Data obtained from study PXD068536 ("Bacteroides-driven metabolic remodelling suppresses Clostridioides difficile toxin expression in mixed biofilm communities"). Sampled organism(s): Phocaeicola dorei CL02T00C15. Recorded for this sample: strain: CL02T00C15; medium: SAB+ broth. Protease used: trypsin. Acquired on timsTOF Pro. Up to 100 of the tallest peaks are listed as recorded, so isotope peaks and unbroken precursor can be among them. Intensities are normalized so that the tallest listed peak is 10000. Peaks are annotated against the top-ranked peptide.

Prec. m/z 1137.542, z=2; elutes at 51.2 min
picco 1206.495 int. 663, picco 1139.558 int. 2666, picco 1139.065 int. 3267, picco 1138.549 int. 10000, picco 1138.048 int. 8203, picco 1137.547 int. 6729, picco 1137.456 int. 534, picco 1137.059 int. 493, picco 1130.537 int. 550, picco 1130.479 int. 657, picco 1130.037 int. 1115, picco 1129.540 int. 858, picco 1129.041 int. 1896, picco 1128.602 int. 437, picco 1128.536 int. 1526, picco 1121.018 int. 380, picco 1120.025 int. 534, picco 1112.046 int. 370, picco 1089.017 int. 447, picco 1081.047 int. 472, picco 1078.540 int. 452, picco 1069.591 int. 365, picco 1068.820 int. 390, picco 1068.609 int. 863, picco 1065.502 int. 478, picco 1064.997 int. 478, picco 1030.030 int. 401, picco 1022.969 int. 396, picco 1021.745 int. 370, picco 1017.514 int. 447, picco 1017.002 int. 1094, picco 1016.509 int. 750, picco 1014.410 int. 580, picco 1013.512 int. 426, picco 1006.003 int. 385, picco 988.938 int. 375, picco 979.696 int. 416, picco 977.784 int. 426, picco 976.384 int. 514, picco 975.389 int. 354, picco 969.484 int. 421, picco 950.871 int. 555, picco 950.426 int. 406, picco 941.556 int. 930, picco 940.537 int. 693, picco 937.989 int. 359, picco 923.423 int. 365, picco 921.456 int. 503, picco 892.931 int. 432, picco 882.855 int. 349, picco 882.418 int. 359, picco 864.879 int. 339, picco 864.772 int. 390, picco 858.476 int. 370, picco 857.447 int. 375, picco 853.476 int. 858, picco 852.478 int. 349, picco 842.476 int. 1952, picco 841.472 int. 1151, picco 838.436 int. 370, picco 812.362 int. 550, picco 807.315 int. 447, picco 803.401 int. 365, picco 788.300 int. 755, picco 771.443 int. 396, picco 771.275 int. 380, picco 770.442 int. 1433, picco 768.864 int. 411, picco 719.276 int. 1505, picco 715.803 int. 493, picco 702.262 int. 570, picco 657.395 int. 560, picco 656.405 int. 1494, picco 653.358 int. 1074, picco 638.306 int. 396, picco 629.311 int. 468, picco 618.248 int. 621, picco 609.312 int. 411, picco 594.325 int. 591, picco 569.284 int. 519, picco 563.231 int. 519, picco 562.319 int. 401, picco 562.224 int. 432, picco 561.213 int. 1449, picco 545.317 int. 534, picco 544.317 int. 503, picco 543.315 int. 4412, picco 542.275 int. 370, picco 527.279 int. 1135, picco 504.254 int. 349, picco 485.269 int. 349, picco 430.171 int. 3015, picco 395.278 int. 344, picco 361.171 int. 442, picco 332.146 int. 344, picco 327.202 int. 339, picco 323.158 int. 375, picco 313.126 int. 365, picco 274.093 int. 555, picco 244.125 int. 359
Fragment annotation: 1138.55 is parent(2+) iso2, 1138.05 is parent(2+) iso1, 1137.55 is parent(2+), 543.32 is y5, 430.17 is b3, 1129.04 is parent-H2O(2+) iso1, 1128.54 is parent-H2O(2+), 719.28 is b6, 656.41 is y6, 561.21 is b4, 770.44 is y7, 841.47 is y8, 1130.04 is parent-H2O(2+) iso3, 1068.61 is y10, 1129.54 is parent-H2O(2+) iso2, 788.30 is b7-H2O, 940.54 is y9, 1206.50 is b10, 702.26 is b6-NH3, 544.32 is y5 iso1, 771.44 is y7 iso1, 857.45 is y16(2+), 327.20 is VQV internal
Likeliest peptide: NEWMGTSWDVQVANLPEAVK (confidence 0.99)
Mods: none | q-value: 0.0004 | Stretches of unproven order: N1-W3, G5-T6, S7-V10, P16-K20